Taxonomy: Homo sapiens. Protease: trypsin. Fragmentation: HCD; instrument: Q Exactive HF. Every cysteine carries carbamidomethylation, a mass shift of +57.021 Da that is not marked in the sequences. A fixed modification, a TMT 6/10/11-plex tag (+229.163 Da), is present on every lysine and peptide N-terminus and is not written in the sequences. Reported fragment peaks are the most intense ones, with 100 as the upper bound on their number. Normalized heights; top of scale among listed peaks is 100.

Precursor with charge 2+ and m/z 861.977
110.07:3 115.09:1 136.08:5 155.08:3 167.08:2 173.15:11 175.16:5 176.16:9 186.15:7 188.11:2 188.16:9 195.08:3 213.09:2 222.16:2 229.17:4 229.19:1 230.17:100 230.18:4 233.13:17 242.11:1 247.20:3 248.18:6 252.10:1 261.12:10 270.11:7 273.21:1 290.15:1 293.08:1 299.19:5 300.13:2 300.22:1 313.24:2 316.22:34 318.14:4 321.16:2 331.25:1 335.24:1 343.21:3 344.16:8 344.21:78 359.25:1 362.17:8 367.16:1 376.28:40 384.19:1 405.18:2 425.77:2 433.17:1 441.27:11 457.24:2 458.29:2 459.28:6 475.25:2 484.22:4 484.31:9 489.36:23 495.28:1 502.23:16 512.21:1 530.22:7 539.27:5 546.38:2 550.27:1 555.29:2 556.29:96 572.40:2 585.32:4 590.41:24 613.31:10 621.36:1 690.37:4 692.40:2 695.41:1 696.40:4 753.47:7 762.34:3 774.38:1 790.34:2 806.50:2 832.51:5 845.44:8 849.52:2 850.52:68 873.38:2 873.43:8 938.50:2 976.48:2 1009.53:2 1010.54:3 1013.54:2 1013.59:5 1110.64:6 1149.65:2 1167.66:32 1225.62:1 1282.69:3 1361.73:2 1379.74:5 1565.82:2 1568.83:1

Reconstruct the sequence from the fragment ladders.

At charge 2+, a precursor m/z of 861.977 gives a neutral mass of 1721.939 Da.

In the y series, reading runs from the C-terminus and begins at water plus a proton (19.018):
y1 376.28: +357.26 = K(+229.16)
y2 489.36: +113.08 = L/I
y3 590.41: +101.05 = T
y4 753.47: +163.06 = Y
y5 850.52: +97.05 = P
y6 1013.59: +163.07 = Y
y7 1110.64: +97.05 = P
y8 1167.66: +57.02 = G
y9 1282.69: +115.03 = a mass that would fit D
y10 1379.74: +97.05 = P
Last y ion to whole peptide (MH+): 343.21 = N with the terminal +229.16

In the b series, reading runs from the N-terminus and begins at a proton (1.007):
b1 344.21: +343.20 = N with the terminal +229.16
b2 441.27: +97.06 = P
b3 556.29: +115.02 = a mass that would fit D
b4 613.31: +57.02 = G
b6 873.43: +260.12 = perhaps L/I + M(+15.99), or P + Y (order unknown)

From these steps alone: NP[gap 115.02]GPYPYTLK. Leu and Ile weigh the same, so both are written L.

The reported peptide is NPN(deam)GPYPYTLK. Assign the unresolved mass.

N(deam) accounts for the 115.02 gap (calc. 115.027).
Total: 1721.939 Da calculated, 1721.939 Da from the precursor.

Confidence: 0.99
Ion assignments:
immonium Y 136.08
internal-GP 155.08
internal-PN(deam) 213.09
cleaved tag 230.17
internal-PY-CO 233.13
internal-PY 261.12
internal-PN(deam)G 270.11
a1 316.22
internal-GPY 318.14
internal-PYT-H2O 344.16
b1 344.21
y1-NH3 359.25
internal-PYT 362.17
internal-PN(deam)GP 367.16
y1 376.28
y5²⁺ 425.77
internal-N(deam)GPY 433.17
b2 441.27
internal-PYTL 475.25
y2 489.36
internal-PN(deam)GPY 530.22
b3-NH3 539.27
b3 556.29
y3-H2O 572.40
a4 585.32
y3 590.41
b4 613.31
y10²⁺ 690.37
y4 753.47
y5-H2O 832.51
a6 845.44
y5 850.52
b6 873.43
y6 1013.59
y7 1110.64
y8-H2O 1149.65
y8 1167.66
y9 1282.69
y10-H2O 1361.73
y10 1379.74